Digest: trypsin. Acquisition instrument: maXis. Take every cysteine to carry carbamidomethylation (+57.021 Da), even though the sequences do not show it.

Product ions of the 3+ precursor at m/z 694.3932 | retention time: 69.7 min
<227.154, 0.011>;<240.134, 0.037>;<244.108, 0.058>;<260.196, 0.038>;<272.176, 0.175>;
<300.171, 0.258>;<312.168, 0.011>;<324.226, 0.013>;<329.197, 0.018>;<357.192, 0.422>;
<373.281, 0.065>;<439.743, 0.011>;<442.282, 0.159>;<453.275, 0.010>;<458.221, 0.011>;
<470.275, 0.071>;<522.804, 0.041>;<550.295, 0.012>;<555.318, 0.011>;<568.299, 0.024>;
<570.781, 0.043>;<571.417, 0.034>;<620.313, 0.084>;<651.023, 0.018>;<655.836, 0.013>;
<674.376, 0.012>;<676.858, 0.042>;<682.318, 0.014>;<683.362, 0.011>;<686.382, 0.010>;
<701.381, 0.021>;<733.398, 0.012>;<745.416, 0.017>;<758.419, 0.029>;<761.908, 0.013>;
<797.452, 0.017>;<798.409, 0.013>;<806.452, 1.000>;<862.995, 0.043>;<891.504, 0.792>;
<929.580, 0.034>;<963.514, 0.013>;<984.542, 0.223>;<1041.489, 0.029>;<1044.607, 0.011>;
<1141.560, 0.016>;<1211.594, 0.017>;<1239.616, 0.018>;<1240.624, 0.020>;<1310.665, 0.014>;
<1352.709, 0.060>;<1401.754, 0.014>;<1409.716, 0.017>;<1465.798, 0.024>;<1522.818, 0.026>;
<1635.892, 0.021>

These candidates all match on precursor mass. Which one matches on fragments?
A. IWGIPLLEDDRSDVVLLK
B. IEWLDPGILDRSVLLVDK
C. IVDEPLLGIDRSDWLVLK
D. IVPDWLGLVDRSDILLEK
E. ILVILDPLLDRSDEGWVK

A, namely IWGIPLLEDDRSDVVLLK. Tally of matched b and y ions: 15 for A, 4 for B, 2 for C, 1 for D and 1 for E.

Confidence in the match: very strong
Fragment assignments:
244.108	internal-WG
260.196	y_2
272.176	a_2
300.171	b_2
324.226	internal-IPL
329.197	a_3
357.192	b_3
373.281	y_3
442.282	a_4
470.275	b_4
522.804	y_9++
568.299	internal-PLLED
571.417	y_5
701.381	y_12++
797.452	y_14-H2O++
806.452	y_14++
862.995	y_15++
891.504	y_16++
929.580	y_8
984.542	y_17++
1044.607	y_9
1401.754	y_12